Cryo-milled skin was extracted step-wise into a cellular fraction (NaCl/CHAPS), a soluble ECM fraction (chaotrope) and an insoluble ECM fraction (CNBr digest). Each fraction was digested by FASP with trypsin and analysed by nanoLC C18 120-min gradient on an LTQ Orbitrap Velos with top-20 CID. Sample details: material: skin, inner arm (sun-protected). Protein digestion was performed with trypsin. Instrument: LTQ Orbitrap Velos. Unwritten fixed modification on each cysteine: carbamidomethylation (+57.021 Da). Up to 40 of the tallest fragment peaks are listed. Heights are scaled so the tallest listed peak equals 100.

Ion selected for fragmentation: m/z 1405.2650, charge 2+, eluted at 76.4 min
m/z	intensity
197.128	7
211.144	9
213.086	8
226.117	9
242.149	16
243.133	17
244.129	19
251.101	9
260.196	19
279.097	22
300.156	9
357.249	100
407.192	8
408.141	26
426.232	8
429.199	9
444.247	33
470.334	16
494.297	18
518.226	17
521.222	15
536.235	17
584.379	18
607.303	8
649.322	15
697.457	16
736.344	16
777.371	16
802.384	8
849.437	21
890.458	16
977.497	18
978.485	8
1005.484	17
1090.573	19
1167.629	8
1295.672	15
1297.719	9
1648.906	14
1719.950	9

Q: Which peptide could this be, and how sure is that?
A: SIKDYELQLASYTSGLETLLNIPIK
Estimated confidence: 99%
Also possible: none

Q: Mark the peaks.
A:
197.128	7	none
211.144	9	IP internal
213.086	8	none
226.117	9	none
242.149	16	LQ internal
243.133	17	EL internal
244.129	19	KD internal
251.101	9	SY internal
260.196	19	y2
279.097	22	DY internal
300.156	9	GLE internal
357.249	100	y3
407.192	8	KDY internal
408.141	26	DYE internal
426.232	8	b4-H2O
429.199	9	none
444.247	33	b4
470.334	16	y4
494.297	18	none
518.226	17	none
521.222	15	DYEL internal
536.235	17	KDYE internal
584.379	18	y5
607.303	8	b5
649.322	15	none
697.457	16	y6
736.344	16	b6
777.371	16	none
802.384	8	none
849.437	21	b7
890.458	16	none
977.497	18	b8
978.485	8	none
1005.484	17	none
1090.573	19	b9
1167.629	8	none
1295.672	15	none
1297.719	9	none
1648.906	14	y15
1719.950	9	y16

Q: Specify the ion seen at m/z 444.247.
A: The identity of the m/z 444.247 peak is b4: the first 4 residues (SIKD), charge 1+.

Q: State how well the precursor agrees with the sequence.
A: Using the theoretical m/z of 1405.2653, one obtains an error of -0.2 ppm.

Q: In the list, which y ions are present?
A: y2, y3, y4, y5, y6, y15 and y16.

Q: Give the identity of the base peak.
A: The peak at m/z 357.249 comes from y3, that is, the last 3 residues (PIK), charge 1+.